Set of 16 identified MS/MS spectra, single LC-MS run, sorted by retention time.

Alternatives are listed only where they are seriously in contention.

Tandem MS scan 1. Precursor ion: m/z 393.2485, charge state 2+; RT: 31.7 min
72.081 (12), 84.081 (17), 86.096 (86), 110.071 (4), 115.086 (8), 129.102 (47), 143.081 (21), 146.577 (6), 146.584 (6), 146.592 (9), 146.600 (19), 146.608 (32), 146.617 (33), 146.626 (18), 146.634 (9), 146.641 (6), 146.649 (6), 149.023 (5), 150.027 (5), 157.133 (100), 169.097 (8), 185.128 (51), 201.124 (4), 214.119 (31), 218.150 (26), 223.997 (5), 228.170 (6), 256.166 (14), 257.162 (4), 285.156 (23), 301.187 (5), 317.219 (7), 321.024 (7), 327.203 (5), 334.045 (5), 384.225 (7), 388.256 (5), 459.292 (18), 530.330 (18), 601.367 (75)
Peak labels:
218.15 y2+
317.22 y3+
388.26 y4+
459.29 y5+
530.33 y6+
601.37 y7+
301.19 y7++
185.13 b2+
256.17 b3+
327.20 b4+
201.12 y2-NH3+
157.13 a2+
228.17 a3+
115.09 int AA-CO
143.08 int AA
214.12 int AAA
285.16 int AAAA
72.08 immonium V
84.08 immonium K-NH3
86.10 immonium L/I
Likeliest peptide: ALAAAAVKA 99%
Calculated monoisotopic mass: 784.4807 Da
Precursor error: +2.2 ppm
Species: Homo sapiens

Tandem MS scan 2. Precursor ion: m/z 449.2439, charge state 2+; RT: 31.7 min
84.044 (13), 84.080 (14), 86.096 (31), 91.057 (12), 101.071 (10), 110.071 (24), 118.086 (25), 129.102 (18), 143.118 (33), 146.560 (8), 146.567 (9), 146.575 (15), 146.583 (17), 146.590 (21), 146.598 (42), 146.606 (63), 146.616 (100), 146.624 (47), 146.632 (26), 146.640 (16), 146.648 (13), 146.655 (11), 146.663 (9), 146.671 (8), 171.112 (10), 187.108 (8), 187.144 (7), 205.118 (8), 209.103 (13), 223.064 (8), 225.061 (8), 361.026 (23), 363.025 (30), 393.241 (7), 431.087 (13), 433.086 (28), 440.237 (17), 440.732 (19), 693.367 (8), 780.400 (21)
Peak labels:
118.09 y1+
205.12 y2+
171.11 b2+
693.37 b7+
780.40 b8+
187.11 y2-H2O+
143.12 a2+
440.24 prec-H2O++
440.73 prec-NH3++
86.10 immonium L/I
110.07 immonium H
Likeliest peptide: AVAHLSNSV 90%
Calculated monoisotopic mass: 896.4716 Da
Precursor error: +1.9 ppm
Species: Homo sapiens

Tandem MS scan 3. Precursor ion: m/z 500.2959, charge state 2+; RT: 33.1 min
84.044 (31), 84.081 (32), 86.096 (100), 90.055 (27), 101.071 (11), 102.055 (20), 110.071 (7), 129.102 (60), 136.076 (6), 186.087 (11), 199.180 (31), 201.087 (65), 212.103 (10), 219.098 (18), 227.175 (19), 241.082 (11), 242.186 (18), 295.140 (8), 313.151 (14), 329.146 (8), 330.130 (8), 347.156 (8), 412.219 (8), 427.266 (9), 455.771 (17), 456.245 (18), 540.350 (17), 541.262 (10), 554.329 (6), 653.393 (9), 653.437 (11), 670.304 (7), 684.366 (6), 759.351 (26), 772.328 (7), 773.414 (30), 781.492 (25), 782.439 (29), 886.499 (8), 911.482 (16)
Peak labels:
90.06 y1+
219.10 y2+
347.16 y3+
773.41 y7+
886.50 y8+
227.18 b2+
540.35 b5+
653.44 b6+
781.49 b7+
455.77 b8++
201.09 y2-H2O+
329.15 y3-H2O+
330.13 y3-NH3+
199.18 a2+
186.09 int GQ
427.27 int LKGQ
84.04 immonium E-H2O
84.08 immonium K-NH3
86.10 immonium L/I
101.07 immonium Q
102.06 immonium E
Likeliest peptide: ILKGQIQEA 95%
Calculated monoisotopic mass: 998.5760 Da
Precursor error: +1.2 ppm
Species: Homo sapiens
Probable second peptide in the scan: KIPNTVEEA [z=2] - b2+ 242.19, b5+ 554.33, b6+ 653.39, y7+ 759.35, b7+ 782.44, b8+ 911.48

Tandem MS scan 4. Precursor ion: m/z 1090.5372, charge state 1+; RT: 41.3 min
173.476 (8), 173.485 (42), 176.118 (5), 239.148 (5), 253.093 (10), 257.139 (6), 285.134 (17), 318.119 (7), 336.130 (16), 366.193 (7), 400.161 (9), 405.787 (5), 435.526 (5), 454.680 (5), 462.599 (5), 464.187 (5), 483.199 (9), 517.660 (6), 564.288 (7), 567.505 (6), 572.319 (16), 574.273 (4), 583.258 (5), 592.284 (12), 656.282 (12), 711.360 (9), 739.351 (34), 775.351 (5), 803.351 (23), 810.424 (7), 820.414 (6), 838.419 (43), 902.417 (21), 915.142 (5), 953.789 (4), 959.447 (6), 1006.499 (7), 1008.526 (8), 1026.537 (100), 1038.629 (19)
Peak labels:
572.32 y5+
656.28 b5+
803.35 b6+
902.42 b7+
959.45 b8+
592.28 b5-CH4SO+
739.35 b6-CH4SO+
838.42 b7-CH4SO+
775.35 a6+
1026.54 prec-CH4SO+
Likeliest peptide: KQM[+15.9949]DHFVGL 90%
Calculated monoisotopic mass: 1089.5277 Da
Precursor error: +2.0 ppm
Species: Homo sapiens

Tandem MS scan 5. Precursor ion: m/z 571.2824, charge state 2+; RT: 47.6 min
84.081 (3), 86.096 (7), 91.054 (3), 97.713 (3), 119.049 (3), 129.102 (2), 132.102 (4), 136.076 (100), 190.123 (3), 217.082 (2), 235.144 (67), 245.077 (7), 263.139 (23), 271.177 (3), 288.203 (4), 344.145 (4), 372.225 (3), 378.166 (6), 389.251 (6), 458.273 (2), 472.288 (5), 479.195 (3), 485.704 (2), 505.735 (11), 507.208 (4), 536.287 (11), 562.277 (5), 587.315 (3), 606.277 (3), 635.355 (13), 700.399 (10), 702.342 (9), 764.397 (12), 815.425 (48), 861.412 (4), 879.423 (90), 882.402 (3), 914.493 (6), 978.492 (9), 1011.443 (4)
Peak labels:
132.10 y1+
288.20 y2+
389.25 y3+
536.29 y4+
635.36 y5+
764.40 y6+
879.42 y7+
978.49 y8+
263.14 b2+
378.17 b3+
507.21 b4+
606.28 b5+
505.74 b8++
271.18 y2-NH3+
372.23 y3-NH3+
472.29 y4-CH4SO+
700.40 y6-CH4SO+
815.43 y7-CH4SO+
861.41 y7-H2O+
914.49 y8-CH4SO+
235.14 a2+
562.28 prec-H2O++
217.08 int DE-CO
245.08 int DE
344.15 int VDE
86.10 immonium L/I
136.08 immonium Y
Likeliest peptide: YVDEVM[+15.9949]TRL 99%
Calculated monoisotopic mass: 1140.5485 Da
Precursor error: +1.5 ppm
Species: Homo sapiens

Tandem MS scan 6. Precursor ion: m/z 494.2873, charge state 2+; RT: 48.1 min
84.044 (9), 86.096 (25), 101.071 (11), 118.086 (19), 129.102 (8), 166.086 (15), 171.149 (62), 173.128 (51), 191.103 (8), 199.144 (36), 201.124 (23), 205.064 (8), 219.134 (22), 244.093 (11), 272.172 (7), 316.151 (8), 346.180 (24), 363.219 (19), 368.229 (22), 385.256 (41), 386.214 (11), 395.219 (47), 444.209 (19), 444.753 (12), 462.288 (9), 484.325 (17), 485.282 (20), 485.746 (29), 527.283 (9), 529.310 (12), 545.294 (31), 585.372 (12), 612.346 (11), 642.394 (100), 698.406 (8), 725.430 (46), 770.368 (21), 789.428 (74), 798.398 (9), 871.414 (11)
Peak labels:
385.26 y3+
484.33 y4+
585.37 y5+
642.39 y6+
789.43 y7+
395.22 y7++
444.75 y8++
199.14 b2+
346.18 b3+
368.23 y3-NH3+
725.43 y7-CH4SO+
363.22 y7-CH4SO++
386.21 y7-H2O++
171.15 a2+
462.29 prec-CH4SO++
485.28 prec-H2O++
173.13 int TV-CO
201.12 int TV
205.06 int M[+15.9949]G
86.10 immonium L/I
Likeliest peptide: VVM[+15.9949]GTVPRL 99%
Calculated monoisotopic mass: 986.5583 Da
Precursor error: +1.8 ppm
Species: Homo sapiens

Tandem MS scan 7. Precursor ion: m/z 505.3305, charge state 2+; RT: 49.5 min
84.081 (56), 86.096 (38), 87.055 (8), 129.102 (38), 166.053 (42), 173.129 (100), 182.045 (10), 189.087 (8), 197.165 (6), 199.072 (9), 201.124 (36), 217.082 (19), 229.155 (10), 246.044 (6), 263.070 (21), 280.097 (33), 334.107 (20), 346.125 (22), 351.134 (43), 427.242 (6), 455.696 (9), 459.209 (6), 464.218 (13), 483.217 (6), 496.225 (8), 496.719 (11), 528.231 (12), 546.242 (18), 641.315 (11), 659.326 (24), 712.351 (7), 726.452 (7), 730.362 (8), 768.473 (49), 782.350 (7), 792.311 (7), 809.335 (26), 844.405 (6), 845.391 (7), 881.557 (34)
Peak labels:
768.47 y7+
881.56 y8+
84.08 immonium K-NH3
86.10 immonium L/I
87.06 immonium N
Likeliest peptide: KLGNVRPLL 90%
Calculated monoisotopic mass: 1008.6444 Da
Precursor error: +2.0 ppm
Species: Homo sapiens
Probable second peptide in the scan: SLSEEIANM[+15.9949] [z=2] - y1+ 166.05, b2+ 201.12, y2+ 280.10, y3+ 351.13, y4+ 464.22, b5+ 546.24, b6+ 659.33, b7+ 730.36, y7+ 809.34, b8+ 844.41

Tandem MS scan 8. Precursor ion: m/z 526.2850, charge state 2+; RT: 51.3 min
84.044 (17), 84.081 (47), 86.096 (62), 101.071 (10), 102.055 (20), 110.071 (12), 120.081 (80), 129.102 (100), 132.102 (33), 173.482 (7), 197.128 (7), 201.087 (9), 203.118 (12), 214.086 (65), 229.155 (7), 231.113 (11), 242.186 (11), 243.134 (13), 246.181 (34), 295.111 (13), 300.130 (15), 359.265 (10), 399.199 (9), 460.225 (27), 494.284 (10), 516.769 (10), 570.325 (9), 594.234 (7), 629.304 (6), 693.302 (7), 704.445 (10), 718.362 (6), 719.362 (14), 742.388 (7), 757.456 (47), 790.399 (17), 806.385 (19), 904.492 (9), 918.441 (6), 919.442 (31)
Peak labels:
246.18 y2+
359.27 y3+
757.46 y7+
904.49 y8+
295.11 b2+
594.23 b5+
693.30 b6+
806.39 b7+
229.16 y2-NH3+
231.11 b2-CH4SO+
629.30 b6-CH4SO+
742.39 b7-CH4SO+
494.28 prec-CH4SO++
300.13 int GNQ
399.20 int GNQV
84.04 immonium Q-NH3
84.08 immonium K-NH3
86.10 immonium L/I
101.07 immonium Q
120.08 immonium F
Likeliest peptide: FM[+15.9949]GNQVLKV 99%
Calculated monoisotopic mass: 1050.5532 Da
Precursor error: +2.1 ppm
Species: Homo sapiens

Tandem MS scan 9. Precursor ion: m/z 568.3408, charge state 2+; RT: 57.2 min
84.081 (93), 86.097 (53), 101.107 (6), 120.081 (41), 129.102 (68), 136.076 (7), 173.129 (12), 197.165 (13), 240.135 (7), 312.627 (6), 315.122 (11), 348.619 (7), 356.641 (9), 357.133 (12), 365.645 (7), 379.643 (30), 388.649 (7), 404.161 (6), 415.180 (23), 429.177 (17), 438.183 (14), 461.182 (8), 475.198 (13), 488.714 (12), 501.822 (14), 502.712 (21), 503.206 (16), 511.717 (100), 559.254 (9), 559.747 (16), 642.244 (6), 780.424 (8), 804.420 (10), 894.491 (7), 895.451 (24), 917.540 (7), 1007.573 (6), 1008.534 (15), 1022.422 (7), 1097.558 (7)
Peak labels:
894.49 y8+
1007.57 y9+
917.54 b8+
101.11 a1+
84.08 immonium K-NH3
86.10 immonium L/I
120.08 immonium F
Likeliest peptide: KLLEKAFSIS 90%
Calculated monoisotopic mass: 1134.6649 Da
Precursor error: +1.9 ppm
Species: Homo sapiens

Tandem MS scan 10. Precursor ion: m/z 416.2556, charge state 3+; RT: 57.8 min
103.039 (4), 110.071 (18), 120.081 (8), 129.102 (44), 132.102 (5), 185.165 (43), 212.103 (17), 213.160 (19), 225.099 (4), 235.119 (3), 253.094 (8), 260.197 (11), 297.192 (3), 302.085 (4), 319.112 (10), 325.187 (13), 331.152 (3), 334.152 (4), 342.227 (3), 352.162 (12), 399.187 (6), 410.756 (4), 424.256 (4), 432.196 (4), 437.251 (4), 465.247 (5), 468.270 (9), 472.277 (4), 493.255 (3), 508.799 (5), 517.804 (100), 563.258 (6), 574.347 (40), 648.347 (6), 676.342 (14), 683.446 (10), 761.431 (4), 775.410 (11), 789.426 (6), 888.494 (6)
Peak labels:
132.10 y1+
260.20 y2+
683.45 y6+
342.23 y6++
410.76 y7++
468.27 y8++
517.80 y9++
574.35 y10++
213.16 b2+
775.41 b7+
888.49 b8+
508.80 y9-H2O++
185.17 a2+
212.10 int PN
225.10 int DH-CO
235.12 int HP
253.09 int DH
325.19 int PNI
352.16 int VDH
424.26 int PNIV
465.25 int LVDH
110.07 immonium H
Likeliest peptide: VLVDHPNIVKL 99%
Calculated monoisotopic mass: 1245.7445 Da
Precursor error: +0.4 ppm
Species: Homo sapiens

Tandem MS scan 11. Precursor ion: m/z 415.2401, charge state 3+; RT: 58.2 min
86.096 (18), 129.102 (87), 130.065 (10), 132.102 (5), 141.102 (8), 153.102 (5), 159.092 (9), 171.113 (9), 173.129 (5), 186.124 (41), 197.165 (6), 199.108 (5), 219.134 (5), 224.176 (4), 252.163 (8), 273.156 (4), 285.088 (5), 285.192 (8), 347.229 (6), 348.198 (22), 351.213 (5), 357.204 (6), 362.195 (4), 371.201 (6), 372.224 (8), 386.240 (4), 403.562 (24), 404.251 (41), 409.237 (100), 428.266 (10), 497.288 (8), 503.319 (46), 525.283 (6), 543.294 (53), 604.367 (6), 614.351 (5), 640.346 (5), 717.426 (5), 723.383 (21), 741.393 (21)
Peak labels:
132.10 y1+
219.13 y2+
347.23 y3+
404.25 y4+
503.32 y5+
252.16 y5++
604.37 y6+
351.21 y7++
428.27 b3+
543.29 b4+
640.35 b5+
741.39 b6+
371.20 b6++
386.24 y4-H2O+
224.18 b2-H2O+
525.28 b4-H2O+
723.38 b6-H2O+
362.20 b6-H2O++
409.24 prec-H2O+++
171.11 int PT-CO
186.12 int GK
199.11 int PT
273.16 int GKS
285.19 int VGK
372.22 int VGKS
86.10 immonium L/I
159.09 immonium W
Likeliest peptide: KLWDPTVGKSL 99%
Calculated monoisotopic mass: 1242.6972 Da
Precursor error: +1.0 ppm
Species: Homo sapiens

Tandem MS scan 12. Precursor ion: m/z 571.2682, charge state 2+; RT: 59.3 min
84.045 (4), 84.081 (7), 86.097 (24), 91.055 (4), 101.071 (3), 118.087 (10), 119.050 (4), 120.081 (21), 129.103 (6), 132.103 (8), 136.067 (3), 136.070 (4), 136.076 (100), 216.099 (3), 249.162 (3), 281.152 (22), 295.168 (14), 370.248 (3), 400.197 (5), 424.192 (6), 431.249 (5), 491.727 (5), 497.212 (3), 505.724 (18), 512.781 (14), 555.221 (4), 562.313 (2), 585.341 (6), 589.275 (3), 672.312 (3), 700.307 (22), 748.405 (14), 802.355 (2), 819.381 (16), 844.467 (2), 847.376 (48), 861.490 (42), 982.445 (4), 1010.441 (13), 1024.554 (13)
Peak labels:
132.10 y1+
295.17 y2+
400.20 b3+
700.31 b6+
847.38 b7+
424.19 b7++
1010.44 b8+
505.72 b8++
555.22 b5-NH3+
497.21 b8-NH3++
672.31 a6+
819.38 a7+
982.45 a8+
84.05 immonium Q-NH3
86.10 immonium L/I
101.07 immonium Q
120.08 immonium F
136.08 immonium Y
Likeliest peptide: RQDGDQFYI 99%
Calculated monoisotopic mass: 1140.5200 Da
Precursor error: +1.6 ppm
Species: Homo sapiens
Probable second peptide in the scan: KLQSQYLYV [z=2] - y1+ 118.09, y2+ 281.15, b3+ 370.25, b5+ 585.34, b6+ 748.41, b7+ 861.49, b8+ 1024.55

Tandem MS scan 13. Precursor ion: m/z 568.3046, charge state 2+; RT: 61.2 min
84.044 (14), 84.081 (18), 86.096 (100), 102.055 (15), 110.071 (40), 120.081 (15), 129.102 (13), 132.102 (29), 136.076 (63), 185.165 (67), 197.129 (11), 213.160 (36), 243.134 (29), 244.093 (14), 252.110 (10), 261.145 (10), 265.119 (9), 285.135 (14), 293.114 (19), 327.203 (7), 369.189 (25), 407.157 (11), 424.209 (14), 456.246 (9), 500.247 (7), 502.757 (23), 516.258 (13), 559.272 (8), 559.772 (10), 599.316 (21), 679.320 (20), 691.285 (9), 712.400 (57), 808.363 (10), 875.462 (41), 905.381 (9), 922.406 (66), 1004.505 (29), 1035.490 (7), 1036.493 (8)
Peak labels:
132.10 y1+
261.15 y2+
424.21 y3+
500.25 b4+
599.32 b5+
712.40 b6+
875.46 b7+
1004.51 b8+
502.76 b8++
243.13 y2-H2O+
244.09 int QD
265.12 int YE-CO
293.11 int YE
84.04 immonium E-H2O
84.08 immonium K-NH3
86.10 immonium L/I
102.06 immonium E
136.08 immonium Y
Likeliest peptide: KQQDVIYEL 99%
Calculated monoisotopic mass: 1134.5921 Da
Precursor error: +2.3 ppm
Species: Homo sapiens
Probable second peptide in the scan: VLNEYFHNV [z=2] - b2+ 213.16, b3+ 327.20, y3+ 369.19, b4+ 456.25, y4+ 516.26, y5+ 679.32, y6+ 808.36, y7+ 922.41, y8+ 1035.49

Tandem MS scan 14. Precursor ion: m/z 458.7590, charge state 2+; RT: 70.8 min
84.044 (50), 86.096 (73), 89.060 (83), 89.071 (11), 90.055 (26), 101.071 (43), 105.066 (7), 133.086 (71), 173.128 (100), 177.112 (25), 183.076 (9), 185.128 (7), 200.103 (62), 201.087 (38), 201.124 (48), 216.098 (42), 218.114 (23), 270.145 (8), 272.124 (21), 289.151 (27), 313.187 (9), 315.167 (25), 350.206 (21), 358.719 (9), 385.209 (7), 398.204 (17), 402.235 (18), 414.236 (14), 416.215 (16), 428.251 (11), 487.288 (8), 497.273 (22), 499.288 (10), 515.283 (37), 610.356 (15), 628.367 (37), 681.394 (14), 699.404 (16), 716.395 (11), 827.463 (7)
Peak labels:
90.06 y1+
218.11 y2+
289.15 y3+
402.24 y4+
716.40 y7+
201.12 b2+
416.22 b4+
515.28 b5+
628.37 b6+
699.40 b7+
827.46 b8+
200.10 y2-H2O+
201.09 y2-NH3+
272.12 y3-NH3+
385.21 y4-NH3+
270.15 b3-H2O+
398.20 b4-H2O+
497.27 b5-H2O+
610.36 b6-H2O+
681.39 b7-H2O+
173.13 a2+
487.29 a5+
185.13 int LA
216.10 int SQ
313.19 int LAQ
315.17 int SQV
428.25 int LSQV
84.04 immonium Q-NH3
86.10 immonium L/I
101.07 immonium Q
Likeliest peptide: SLSQVLAQA 99%
Calculated monoisotopic mass: 915.5025 Da
Precursor error: +1.0 ppm
Species: Homo sapiens

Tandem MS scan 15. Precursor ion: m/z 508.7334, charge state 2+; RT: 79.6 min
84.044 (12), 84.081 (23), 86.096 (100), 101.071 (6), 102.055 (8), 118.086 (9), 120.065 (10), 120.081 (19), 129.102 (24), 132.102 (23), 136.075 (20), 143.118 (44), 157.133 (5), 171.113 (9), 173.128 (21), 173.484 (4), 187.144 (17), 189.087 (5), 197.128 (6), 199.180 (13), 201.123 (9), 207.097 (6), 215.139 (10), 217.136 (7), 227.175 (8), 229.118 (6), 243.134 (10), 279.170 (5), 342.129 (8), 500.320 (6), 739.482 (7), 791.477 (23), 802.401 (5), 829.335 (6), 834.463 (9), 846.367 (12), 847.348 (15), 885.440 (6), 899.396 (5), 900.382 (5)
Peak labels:
120.07 y1+
207.10 y2+
201.12 b2+
102.06 y1-H2O+
189.09 y2-H2O+
173.13 a2+
86.10 immonium L/I
120.08 immonium F
136.08 immonium Y
Likeliest peptide: SLYSDPFST 90%
Calculated monoisotopic mass: 1015.4498 Da
Precursor error: +2.4 ppm
Species: Homo sapiens

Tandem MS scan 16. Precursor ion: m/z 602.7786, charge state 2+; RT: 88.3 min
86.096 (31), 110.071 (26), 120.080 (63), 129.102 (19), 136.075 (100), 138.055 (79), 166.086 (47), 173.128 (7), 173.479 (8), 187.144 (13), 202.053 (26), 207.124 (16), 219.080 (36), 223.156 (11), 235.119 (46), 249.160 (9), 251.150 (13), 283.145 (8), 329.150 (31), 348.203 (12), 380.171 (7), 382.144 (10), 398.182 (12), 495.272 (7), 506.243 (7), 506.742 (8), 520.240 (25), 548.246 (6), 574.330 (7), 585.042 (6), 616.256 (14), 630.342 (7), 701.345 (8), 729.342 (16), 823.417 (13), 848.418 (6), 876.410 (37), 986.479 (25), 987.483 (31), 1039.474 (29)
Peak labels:
166.09 y1+
329.15 y2+
823.42 y6+
986.48 y7+
219.08 b2+
382.14 b3+
616.26 b5+
729.34 b6+
876.41 b7+
1039.47 b8+
520.24 b8++
701.35 a6+
848.42 a7+
207.12 int PH-CO
223.16 int HI-CO
235.12 int PH
251.15 int HI
348.20 int PHI
398.18 int YPH
495.27 int PHIF
86.10 immonium L/I
110.07 immonium H
120.08 immonium F
136.08 immonium Y
987.48 y7+ isotope
Likeliest peptide: AM[+15.9949]YPHIFYF 99%
Calculated monoisotopic mass: 1203.5423 Da
Precursor error: +0.3 ppm

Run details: Sample organism: Homo sapiens. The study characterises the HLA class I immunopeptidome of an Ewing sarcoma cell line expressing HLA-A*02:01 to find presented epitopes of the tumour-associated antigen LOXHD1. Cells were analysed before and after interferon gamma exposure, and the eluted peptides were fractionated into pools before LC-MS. Recorded for this sample: run type: fraction series; strain: SK-N-MC expressing HLA-A*02:01; material: cells; health: Ewing sarcoma; treatment: interferon gamma; dose: 100 IU/mL; time: 24 h; extract: HLA class I peptides (bb7.2 immunoprecipitation); fraction: 1. Peptides analyzed as is, no protease digest. MS instrument: Orbitrap Fusion | fragmentation: HCD.